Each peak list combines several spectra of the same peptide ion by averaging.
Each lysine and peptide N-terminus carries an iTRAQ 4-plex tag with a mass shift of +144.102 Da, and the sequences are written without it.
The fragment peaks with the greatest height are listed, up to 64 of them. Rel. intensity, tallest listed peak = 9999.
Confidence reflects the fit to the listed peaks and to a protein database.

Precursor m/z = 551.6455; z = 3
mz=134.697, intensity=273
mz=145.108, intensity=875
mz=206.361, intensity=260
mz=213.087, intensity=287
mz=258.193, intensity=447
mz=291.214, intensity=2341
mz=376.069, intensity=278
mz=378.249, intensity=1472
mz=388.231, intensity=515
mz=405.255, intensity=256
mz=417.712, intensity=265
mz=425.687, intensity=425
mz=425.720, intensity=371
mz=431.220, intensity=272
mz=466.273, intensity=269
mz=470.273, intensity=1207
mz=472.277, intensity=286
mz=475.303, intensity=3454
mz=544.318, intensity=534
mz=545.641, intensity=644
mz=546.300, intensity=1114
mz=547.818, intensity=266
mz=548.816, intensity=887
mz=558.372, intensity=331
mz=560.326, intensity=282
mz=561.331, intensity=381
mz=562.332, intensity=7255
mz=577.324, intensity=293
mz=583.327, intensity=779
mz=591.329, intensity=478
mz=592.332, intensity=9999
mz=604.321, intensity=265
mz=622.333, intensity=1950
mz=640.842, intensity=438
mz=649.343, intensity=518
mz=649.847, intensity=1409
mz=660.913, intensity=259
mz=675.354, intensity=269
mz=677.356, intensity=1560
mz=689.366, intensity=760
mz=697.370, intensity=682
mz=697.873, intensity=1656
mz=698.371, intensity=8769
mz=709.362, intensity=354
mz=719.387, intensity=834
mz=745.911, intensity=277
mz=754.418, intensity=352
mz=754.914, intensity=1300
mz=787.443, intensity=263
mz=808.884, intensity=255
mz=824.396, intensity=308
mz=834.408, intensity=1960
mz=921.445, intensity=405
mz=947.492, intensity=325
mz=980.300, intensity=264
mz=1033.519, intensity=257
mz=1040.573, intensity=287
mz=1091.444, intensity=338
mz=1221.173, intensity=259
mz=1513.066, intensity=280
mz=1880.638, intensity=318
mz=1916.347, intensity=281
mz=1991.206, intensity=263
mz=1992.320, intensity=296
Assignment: LPDSFKDSPSK
Confidence: almost certain
Modifications: only the fixed ones; Calculated monoisotopic mass: 1651.9147 Da; Bonds covered: 9 of 10
Annotated peaks: {"y1": 291.214, "y2": 378.249, "y3": 475.303, "y4": 562.332, "y5": 677.356, "y7^2+": 548.816, "y8^2+": 592.332, "y9^2+": 649.847, "y10^2+": 698.371, "b1": 258.193, "b3": 470.273, "b7^2+": 546.300, "y4-H2O": 544.318, "y6-H2O^2+": 466.273, "y8-H2O^2+": 583.327, "y9-H2O^2+": 640.842, "y10-H2O^2+": 689.366, "precursor-H2O^3+": 545.641, "int(PD)": 213.087, "int(KD)": 388.231, "int(DSFK)": 622.333, "int(PDSFK)": 719.387, "int(PDSFKD)": 834.408, "whole tag": 145.108}

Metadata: Taxon: Plasmodium falciparum. These are HCD spectra.